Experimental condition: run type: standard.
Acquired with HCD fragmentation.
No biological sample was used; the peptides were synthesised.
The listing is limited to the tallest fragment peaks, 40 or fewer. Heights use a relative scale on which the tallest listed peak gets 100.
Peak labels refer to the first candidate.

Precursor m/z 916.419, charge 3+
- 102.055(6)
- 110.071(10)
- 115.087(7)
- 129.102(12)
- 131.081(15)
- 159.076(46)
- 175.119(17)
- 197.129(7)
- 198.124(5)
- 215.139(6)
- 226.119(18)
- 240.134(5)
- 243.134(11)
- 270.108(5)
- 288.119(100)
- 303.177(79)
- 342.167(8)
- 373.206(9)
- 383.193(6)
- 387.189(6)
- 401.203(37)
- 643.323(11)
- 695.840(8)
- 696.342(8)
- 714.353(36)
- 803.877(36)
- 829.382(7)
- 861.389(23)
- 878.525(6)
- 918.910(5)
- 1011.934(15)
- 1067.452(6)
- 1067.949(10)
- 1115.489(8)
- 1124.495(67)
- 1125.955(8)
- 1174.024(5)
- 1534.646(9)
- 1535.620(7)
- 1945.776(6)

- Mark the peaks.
  175.119 [y1+ +R], 303.177 [y3+ +AG], 714.353 [y8+], 829.382 [y9+ +D], 695.840 [y13++], 803.877 [y15++ +SE], 861.389 [y16++ +D], 918.910 [y17++ +D], 1011.934 [y19++ +GE], 1124.495 [y21++ +PQ], 1174.024 [y22++ +V], 159.076 [b2+ +SA], 288.119 [b3+ +E], 401.203 [b4+ +L], 696.342 [y8-H2O+], 1067.452 [y20-NH3++], 1115.489 [y21-H2O++], 270.108 [b3-H2O+], 383.193 [b4-H2O+], 131.081 [a2+], 373.206 [a4+], 197.129 [internal VP], 198.124 [internal PQ-CO], 215.139 [internal EL-CO], 226.119 [internal PQ], 240.134 [internal APA], 243.134 [internal EL], 102.055 [E immonium], 1067.949 [y20-NH3++ isotope]

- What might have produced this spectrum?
  1. SAELVPQGEDDSEYLERDAPAGDAGR - firm